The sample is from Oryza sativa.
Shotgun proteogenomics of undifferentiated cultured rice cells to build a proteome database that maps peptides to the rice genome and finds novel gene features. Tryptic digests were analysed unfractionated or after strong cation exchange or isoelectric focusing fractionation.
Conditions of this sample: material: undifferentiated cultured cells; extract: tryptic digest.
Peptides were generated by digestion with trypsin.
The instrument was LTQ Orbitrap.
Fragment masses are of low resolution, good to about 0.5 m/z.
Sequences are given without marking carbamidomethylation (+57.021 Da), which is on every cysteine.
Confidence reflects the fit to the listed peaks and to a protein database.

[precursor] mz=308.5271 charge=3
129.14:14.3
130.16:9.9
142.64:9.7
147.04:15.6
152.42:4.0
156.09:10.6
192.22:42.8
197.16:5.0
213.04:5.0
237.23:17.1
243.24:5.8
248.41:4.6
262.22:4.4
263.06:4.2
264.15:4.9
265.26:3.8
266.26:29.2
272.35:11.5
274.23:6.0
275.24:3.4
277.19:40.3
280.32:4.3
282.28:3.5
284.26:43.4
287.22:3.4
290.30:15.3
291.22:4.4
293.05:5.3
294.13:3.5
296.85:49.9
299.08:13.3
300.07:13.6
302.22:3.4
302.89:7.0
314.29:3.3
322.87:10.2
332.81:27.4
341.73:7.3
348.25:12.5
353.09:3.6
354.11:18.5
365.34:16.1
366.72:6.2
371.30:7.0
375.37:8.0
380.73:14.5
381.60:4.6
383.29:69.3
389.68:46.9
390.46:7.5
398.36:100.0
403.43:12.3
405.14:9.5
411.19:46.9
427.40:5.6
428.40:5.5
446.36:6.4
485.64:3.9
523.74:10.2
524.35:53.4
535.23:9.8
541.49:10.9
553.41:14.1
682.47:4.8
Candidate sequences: {"KLEGLVHK": "99%"}
Modifications: none
Molecular formula: C42H74N12O11
Calculated monoisotopic mass: 922.5600 Da
Intensity explained: 51%
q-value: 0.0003
Fragment assignments:
129.14:14.3 y1-H2O
130.16:9.9 n/a
142.64:9.7 y2^2
147.04:15.6 y1
152.42:4.0 n/a
156.09:10.6 n/a
192.22:42.8 y3^2
197.16:5.0 n/a
213.04:5.0 n/a
237.23:17.1 n/a
243.24:5.8 n/a
248.41:4.6 n/a
262.22:4.4 n/a
263.06:4.2 n/a
264.15:4.9 n/a
265.26:3.8 n/a
266.26:29.2 y2-H2O or y7^3
272.35:11.5 n/a
274.23:6.0 n/a
275.24:3.4 n/a
277.19:40.3 y5^2
280.32:4.3 n/a
282.28:3.5 n/a
284.26:43.4 y2
287.22:3.4 n/a
290.30:15.3 n/a
291.22:4.4 n/a
293.05:5.3 n/a
294.13:3.5 n/a
296.85:49.9 n/a
299.08:13.3 n/a
300.07:13.6 n/a
302.22:3.4 n/a
302.89:7.0 n/a
314.29:3.3 n/a
322.87:10.2 n/a
332.81:27.4 y6-H2O^2
341.73:7.3 y6^2
348.25:12.5 n/a
353.09:3.6 n/a
354.11:18.5 n/a
365.34:16.1 y3-H2O
366.72:6.2 n/a
371.30:7.0 b3
375.37:8.0 n/a
380.73:14.5 n/a
381.60:4.6 n/a
383.29:69.3 y3
389.68:46.9 b7^2
390.46:7.5 n/a
398.36:100.0 y7^2
403.43:12.3 n/a
405.14:9.5 n/a
411.19:46.9 n/a
427.40:5.6 n/a
428.40:5.5 n/a
446.36:6.4 n/a
485.64:3.9 n/a
523.74:10.2 n/a
524.35:53.4 n/a
535.23:9.8 n/a
541.49:10.9 b5
553.41:14.1 y5
682.47:4.8 y6